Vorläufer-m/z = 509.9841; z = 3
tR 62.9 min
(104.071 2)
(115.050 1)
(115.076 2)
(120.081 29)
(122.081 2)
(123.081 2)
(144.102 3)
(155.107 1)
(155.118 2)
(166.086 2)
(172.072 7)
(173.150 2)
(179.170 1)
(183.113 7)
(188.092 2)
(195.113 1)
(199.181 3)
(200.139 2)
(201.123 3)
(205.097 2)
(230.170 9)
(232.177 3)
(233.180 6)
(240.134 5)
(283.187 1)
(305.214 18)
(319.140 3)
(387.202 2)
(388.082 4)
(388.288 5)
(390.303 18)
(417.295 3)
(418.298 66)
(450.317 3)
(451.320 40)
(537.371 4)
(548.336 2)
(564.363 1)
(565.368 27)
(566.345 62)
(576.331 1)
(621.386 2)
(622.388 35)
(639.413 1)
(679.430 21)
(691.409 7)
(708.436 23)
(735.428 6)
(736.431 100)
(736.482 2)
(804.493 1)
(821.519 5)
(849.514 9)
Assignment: [TMTpro]-LFGNILDK[TMTpro] (0.99)
Modifications: a TMTpro tag on the N-terminus and a TMTpro tag on K8; Formula: C59[13C]14H120N12[15N]4O18; Precursor mass error: -0.8 ppm; Backbone bonds with an ion: 7 of 7; Taxon: Homo sapiens; Observed mass: 1526.930 Da; Stretches of unproven order: none
Matched peaks: imm. F 120.08; int GN 172.07; int FG 205.10; whole tag 305.21; int FGN 319.14; a1 390.30; b1 418.30; y1 451.32; a2 537.37; y2-H2O 548.34; b2 565.37; y2 566.35; b3 622.39; y3 679.43; a4 708.44; b4 736.43; a5 821.52; b5 849.51

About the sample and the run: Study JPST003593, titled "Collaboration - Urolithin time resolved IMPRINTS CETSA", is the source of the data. The sample was taken from Homo sapiens. Sample conditions: strain: HEK293; material: cells; fraction: 2. Protease for the digest: trypsin. Acquired on Q Exactive with HCD.